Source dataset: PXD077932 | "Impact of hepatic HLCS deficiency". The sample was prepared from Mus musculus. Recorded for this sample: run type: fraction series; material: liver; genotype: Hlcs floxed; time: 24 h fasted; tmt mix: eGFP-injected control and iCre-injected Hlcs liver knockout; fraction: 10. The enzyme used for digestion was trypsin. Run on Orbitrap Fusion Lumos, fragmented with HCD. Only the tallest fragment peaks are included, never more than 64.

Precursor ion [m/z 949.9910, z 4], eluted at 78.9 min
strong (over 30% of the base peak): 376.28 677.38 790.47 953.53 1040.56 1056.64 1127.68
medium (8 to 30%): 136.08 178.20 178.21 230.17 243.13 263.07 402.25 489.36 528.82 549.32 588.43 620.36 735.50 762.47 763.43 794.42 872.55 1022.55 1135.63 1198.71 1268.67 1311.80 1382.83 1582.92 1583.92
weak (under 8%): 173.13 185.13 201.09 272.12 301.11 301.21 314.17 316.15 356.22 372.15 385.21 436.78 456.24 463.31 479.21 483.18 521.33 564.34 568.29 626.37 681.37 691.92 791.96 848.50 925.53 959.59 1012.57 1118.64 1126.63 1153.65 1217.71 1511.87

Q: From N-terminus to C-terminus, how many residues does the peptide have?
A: Peptide length = 32 residues.

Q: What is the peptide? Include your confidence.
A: (tmt)-ATFAGLYSLDM(ox)GEEGDQAIAEALAAPSHFVLK(tmt)
Est. probability: 99%
Other candidates: none found

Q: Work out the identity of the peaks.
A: b6 at 790.47 | y7 at 1056.64 | b5 at 677.38 | b7 at 953.53 | y1 at 376.28 | b8 at 1040.56 | y8 at 1127.68 | y2 at 489.36 | immonium Y at 136.08 | y4 at 735.50 | b4 at 620.36 | y9 at 1198.71 | a6 at 762.47 | y3 at 588.43 | b8-H2O at 1022.55 | b10 at 1268.67 | whole tag at 230.17 | y13 isotope at 1583.92 | b3 at 549.32 | y5 at 872.55 | y10 at 1311.80 | y13 at 1582.92 | y11 at 1382.83 | internal-DM(ox) at 263.07 | b9-H2O at 1135.63 | b2 at 402.25 | y7 2+ at 528.82 | b9 at 1153.65 | y13 2+ at 791.96 | a7 at 925.53 | y8 2+ at 564.34 | y6 at 959.59 | internal-SLD at 316.15 | y12 at 1511.87 | internal-AI at 185.13 | internal-PSHFV at 568.29 | internal-AEA at 272.12 | y11 2+ at 691.92 | internal-GDQA at 372.15 | internal-AIAE at 385.21 | internal-YSLD at 479.21 | internal-GDQ at 301.11 | a8 at 1012.57 | b1 at 301.21 | internal-AE at 201.09 | y5 2+ at 436.78 | y14 2+ at 848.50 | internal-IAE at 314.17 | internal-PSHFVL at 681.37 | a3 at 521.33

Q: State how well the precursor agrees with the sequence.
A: The error is -2.3 ppm relative to the theoretical m/z of 949.9932.

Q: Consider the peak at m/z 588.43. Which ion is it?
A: The m/z 588.43 peak is y3, meaning the last 3 residues (VLK), charge 1+.

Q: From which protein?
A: Glutathione synthetase (Gss, P51855), residues 333 to 364 (not unique: other genes encoding it, 1).

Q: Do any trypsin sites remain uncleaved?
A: No missed cleavages.